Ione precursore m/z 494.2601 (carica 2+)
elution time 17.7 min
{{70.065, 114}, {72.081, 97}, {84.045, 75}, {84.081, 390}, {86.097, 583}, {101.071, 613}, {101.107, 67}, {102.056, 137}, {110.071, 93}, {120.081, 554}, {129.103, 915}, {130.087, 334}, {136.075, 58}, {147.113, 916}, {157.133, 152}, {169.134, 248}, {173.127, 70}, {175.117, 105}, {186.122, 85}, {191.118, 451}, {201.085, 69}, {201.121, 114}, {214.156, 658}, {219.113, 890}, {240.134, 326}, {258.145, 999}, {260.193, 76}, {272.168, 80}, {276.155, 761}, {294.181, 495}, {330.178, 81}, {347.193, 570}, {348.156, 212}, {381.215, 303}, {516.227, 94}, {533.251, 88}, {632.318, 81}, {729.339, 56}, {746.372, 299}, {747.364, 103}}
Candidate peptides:
1. (+57.02)-AINVQEEK, medium
Neutral mass: 986.506 Da
Fragment annotation: y1 +K at 147.11; y2 +E at 276.16; y4 +QE at 533.25; y5 +V at 632.32; y6 +N at 746.37; y1-18 at 129.10; y1-17 at 130.09; y2-18 at 258.15; y4-17 at 516.23; y6-17 at 729.34; a1 at 101.07; a2 at 214.16; imm. V at 72.08; imm. E-18 at 84.05; imm. K-17 at 84.08; imm. L/I at 86.10; imm. K at 101.11; imm. E at 102.06

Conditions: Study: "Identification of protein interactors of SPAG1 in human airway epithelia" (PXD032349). Sample: Homo sapiens. Protein cleavage by trypsin. Peptides were fragmented with HCD and the spectra were recorded on Q Exactive HF.